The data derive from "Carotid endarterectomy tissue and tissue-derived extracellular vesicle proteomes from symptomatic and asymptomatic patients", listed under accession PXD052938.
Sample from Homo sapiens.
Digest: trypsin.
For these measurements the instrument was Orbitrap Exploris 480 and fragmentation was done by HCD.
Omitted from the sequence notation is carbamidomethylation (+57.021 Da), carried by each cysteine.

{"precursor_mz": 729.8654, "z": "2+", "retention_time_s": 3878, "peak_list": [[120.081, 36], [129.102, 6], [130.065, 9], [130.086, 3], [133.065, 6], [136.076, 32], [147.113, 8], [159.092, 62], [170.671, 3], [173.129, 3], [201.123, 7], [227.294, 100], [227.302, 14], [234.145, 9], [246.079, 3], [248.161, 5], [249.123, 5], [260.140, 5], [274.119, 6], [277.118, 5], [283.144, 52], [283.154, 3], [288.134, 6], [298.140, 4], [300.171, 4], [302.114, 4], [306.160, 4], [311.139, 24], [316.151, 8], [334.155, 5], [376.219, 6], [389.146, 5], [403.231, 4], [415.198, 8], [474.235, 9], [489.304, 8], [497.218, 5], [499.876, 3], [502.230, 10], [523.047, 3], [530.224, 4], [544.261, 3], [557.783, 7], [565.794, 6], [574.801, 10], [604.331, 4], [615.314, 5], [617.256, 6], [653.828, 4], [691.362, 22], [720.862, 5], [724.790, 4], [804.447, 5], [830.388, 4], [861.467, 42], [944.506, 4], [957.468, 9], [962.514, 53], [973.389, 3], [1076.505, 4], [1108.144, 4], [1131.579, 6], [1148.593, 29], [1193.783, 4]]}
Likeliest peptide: YFWTGLSDIQTK [99%]
Mods: none
Formula: C69H99N15O20
Monoisotopic mass: 1457.7191 Da
Error: -1.9 ppm
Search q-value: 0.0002
Protein match: Macrophage mannose receptor 1 (MRC1, P22897)
Neutral mass: 1457.716 Da
Stretches of unproven order: Y1-F2
Interpreted peaks:
y(1)	147.113
y(2)	248.161
y(3)	376.219
y(4)	489.304
y(5)	604.331
y(6)	691.362
y(7)	804.447
y(8)	861.467
y(9)	962.514
y(10)	1148.593
y(10)++	574.801
b(2)	311.139
b(3)	497.218
y(1)-H2O	129.102
y(1)-NH3	130.086
y(9)-H2O	944.506
y(10)-H2O++	565.794
a(2)	283.144
precursor-H2O++	720.862
internal-LS-CO	173.129
internal-LS	201.123
internal-WT-CO	260.140
internal-WT	288.134
internal-LSD-H2O	298.140
internal-FW-CO	306.160
internal-LSD	316.151
internal-FW	334.155
F immonium	120.081
Y immonium	136.076
W immonium	159.092